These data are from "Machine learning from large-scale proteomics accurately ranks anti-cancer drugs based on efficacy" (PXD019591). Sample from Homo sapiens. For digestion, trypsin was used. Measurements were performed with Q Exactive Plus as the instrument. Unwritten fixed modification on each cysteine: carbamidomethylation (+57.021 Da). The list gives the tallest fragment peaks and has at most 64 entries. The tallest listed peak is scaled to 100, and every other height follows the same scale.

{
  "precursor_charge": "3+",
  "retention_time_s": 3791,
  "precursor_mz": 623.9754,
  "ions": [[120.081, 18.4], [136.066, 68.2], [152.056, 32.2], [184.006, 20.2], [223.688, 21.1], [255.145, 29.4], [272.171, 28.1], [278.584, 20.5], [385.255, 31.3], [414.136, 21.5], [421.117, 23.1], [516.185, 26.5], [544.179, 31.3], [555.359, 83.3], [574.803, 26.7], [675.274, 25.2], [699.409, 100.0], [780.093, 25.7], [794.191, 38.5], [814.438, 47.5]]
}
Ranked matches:
- EPS[+79.9663]PALGPNLDGSGLLPR | very likely
Modified residues: phosphorylation on S3
Molecular formula: C78H129N22O29P
Theoretical neutral mass: 1868.9033 Da
Mass error: +0.5 ppm
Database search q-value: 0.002
Neutral mass: 1868.904 Da
Peak identities: 272.171 y2, 385.255 y3, 555.359 y5, 699.409 y7, 814.438 y8, 675.274 b6, 255.145 y2-NH3, 544.179 b5-H2O